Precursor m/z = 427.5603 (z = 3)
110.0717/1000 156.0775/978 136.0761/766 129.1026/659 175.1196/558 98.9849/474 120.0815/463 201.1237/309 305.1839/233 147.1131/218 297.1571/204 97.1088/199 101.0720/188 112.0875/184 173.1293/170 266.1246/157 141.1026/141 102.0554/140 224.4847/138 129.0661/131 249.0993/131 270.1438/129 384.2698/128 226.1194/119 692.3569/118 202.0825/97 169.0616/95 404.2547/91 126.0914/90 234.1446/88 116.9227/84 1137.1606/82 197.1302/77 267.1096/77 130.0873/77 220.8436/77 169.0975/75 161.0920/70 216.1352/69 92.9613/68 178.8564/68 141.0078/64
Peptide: VTSSTISSNVASK
Estimated confidence: 0.99
Molecular formula: C52H93N15O22
Calculated monoisotopic mass: 1279.6620 Da
Explained intensity: 23%
Measured neutral mass: 1279.659 Da
Termini: one end was not made by the enzyme
Order not fixed by the main ion series: V1-T2, S3-I6, S7-N9
Peak labels:
y1-18: 129.1026
y1-17: 130.0873
y1: 147.1131
a2: 173.1293
b2: 201.1237
y2-18: 216.1352
y2: 234.1446
b3-18: 270.1438
y3: 305.1839
y4: 404.2547
y7: 692.3569

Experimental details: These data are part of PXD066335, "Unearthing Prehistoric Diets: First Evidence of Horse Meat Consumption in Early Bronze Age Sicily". Sample conditions: material: pottery residue (ceramic sherd powder); setting: archaeological site, Early Bronze Age ritual enclosure; time: Early Bronze Age (third millennium BCE); extract: sequential acidic and alkaline SDS extraction, pooled. The digesting enzyme was trypsin. The instrument was Q Exactive Plus. These are deconvoluted peaks, so an ion of higher charge, the precursor included, can appear at its 1+ m/z.